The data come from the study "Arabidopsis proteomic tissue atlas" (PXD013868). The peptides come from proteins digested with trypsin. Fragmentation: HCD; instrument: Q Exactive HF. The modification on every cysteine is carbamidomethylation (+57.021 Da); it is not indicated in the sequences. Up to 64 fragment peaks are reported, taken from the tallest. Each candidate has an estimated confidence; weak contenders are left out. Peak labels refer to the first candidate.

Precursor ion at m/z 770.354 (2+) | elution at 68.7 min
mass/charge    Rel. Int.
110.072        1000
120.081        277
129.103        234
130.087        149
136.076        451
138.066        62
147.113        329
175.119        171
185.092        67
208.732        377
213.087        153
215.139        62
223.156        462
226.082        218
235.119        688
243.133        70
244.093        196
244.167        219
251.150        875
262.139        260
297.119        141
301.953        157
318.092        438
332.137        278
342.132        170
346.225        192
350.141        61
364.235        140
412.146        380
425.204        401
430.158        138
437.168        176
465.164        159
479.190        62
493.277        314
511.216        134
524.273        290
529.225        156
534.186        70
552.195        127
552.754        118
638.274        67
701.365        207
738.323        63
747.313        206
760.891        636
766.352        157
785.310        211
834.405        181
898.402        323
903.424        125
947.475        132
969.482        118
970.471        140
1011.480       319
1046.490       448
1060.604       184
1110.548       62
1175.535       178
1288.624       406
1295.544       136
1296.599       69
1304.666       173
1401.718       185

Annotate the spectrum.
* 147.113 = y1
* 638.274 = y5
* 785.310 = y6
* 898.402 = y7
* 1011.480 = y8
* 1110.548 = y9
* 1296.599 = y11
* 244.093 = b2
* 430.158 = b4
* 529.225 = b5
* 129.103 = y1-H2O
* 130.087 = y1-NH3
* 226.082 = b2-H2O
* 297.119 = b3-H2O
* 412.146 = b4-H2O
* 511.216 = b5-H2O
* 120.081 = imm(F)

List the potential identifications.
ENADVIIM[Oxidation]DDNFK
Match confidence: almost certain
Further peaks fit a co-eluting peptide: HLLEPDTVEWSGR [z=2] - y1 175.119, b2 251.150, b3 364.235, b4 493.277, y7 834.405, y9 1046.490, y10 1175.535, y11 1288.624